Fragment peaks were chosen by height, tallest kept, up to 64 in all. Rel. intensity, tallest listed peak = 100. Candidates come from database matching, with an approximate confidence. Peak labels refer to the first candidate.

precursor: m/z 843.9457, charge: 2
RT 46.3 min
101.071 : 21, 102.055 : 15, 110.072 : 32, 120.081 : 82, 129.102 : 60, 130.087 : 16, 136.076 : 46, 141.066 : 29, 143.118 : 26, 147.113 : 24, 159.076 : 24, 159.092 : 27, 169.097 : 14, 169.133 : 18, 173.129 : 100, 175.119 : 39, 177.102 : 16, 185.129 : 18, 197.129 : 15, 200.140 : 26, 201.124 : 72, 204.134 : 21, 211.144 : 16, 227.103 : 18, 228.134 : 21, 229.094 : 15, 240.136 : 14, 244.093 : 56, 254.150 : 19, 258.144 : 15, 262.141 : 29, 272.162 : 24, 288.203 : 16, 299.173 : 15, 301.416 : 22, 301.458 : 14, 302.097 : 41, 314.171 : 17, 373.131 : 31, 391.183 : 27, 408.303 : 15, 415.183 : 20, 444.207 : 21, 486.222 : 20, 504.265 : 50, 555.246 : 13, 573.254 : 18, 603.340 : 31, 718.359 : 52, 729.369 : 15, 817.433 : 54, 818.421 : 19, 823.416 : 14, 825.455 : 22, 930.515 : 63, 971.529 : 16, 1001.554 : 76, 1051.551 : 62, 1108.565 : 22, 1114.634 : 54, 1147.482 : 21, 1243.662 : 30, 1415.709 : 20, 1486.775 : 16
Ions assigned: 173.129 a2 | 1001.554 y9 | 201.124 b2 | 930.515 y8 | 129.102 y1-H2O | 244.093 internal AD(+57.02) | 817.433 y7 | 1114.634 y10 | 718.359 y6 | 504.265 y4 | 302.097 internal D(+57.02)E | 603.340 y5 | 1243.662 y11 | 262.141 y2 | 391.183 y3 | 272.162 b3 | 147.113 y1 | 444.207 b4 | 415.183 internal D(+57.02)EL | 486.222 internal LAD(+57.02)E | 1415.709 y12 | 254.150 b3-H2O | 185.129 internal LA | 573.254 b5 | 314.171 internal ELA | 1486.775 y13 | 130.087 y1-NH3 | 102.055 immonium E | 555.246 b5-H2O
Possible peptides:
1) SLAD(+57.02)ELALVDVLEDK | 85%
PTMs: carbamidomethylation on D4; Theoretical neutral mass: 1685.8723 Da; Mass error: +2.7 ppm; Cleavages seen: 13 of 14; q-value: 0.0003; Protein match: L-lactate dehydrogenase (LDHB, A0A3Q2LJK9); Protein's organism: Equus caballus; Measured neutral mass: 1685.877 Da; Order taken from the database: S1-L2

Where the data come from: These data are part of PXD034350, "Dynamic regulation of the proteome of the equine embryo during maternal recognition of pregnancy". Species: Equus caballus. Conditions of this sample: material: embryo (conceptus). Digestion of the proteins employed trypsin. MS/MS on Q Exactive HF, fragmentation by HCD.